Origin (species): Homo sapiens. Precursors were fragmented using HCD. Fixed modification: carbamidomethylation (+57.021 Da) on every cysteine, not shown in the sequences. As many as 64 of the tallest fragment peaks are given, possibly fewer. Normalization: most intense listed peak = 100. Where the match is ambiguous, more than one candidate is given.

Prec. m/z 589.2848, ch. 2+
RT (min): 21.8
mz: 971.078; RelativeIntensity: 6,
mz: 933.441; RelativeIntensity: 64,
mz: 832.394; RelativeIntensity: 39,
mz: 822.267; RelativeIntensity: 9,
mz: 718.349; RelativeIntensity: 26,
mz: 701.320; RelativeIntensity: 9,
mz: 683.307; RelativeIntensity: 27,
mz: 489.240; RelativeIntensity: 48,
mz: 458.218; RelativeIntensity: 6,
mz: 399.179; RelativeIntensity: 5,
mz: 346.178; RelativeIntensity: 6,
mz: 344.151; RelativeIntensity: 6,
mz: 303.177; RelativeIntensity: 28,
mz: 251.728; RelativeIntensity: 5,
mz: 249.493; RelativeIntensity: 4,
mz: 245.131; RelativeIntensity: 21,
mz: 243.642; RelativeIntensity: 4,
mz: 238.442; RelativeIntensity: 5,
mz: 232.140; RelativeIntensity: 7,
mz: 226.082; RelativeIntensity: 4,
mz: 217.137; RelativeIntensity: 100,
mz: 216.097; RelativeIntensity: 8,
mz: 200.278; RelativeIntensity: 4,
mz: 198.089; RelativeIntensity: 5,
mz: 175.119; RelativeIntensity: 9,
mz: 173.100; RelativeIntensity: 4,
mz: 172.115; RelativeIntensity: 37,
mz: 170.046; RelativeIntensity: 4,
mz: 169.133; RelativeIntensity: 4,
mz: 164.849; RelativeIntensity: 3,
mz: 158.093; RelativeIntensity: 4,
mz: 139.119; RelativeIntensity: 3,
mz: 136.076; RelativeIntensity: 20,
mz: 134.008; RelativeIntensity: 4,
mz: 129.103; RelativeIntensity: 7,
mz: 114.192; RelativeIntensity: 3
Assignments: 217.137 -> a2 | 933.441 -> y9 | 489.240 -> y5 | 832.394 -> y8 | 303.177 -> y3 | 718.349 -> y7 | 245.131 -> b2 | 701.320 -> y7-NH3 | 175.119 -> y1 | 216.097 -> int. TN | 232.140 -> y2 | 346.178 -> b3 | 458.218 -> y9-H2O++ | 158.093 -> y1-NH3
Proposed peptide: MLTNQTGEAGR [99%]
Calculated mass: 1176.5557 Da; Precursor mass error: -0.6 ppm; Explained intensity: 68%; Bonds covered: 7 of 10; Source protein: N-acetyllactosaminide beta-1,3-N-acetylglucosaminyltransferase 2 (B3GNT2, Q9NY97); Measured neutral mass: 1176.555 Da